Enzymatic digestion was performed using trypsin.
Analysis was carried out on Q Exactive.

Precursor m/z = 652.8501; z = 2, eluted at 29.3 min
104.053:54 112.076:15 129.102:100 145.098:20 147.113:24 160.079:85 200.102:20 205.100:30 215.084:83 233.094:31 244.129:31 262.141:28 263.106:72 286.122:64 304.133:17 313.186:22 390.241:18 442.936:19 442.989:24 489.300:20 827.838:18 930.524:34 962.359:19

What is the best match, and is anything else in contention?
MTAAEIQAVKDK
Confidence: 99%
Also possible: none close

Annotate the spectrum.
imm M = 104.05, y1-H2O = 129.10, y1 = 147.11, QA internal = 200.10, a2 = 205.10, b2-H2O = 215.08, b2 = 233.09, y2-H2O = 244.13, y2 = 262.14, b3-H2O = 286.12, b3 = 304.13, IQA internal = 313.19, y3 = 390.24, y4 = 489.30, y8 = 930.52

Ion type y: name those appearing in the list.
y1, y2, y3, y4 and y8.

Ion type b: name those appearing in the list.
b2 and b3.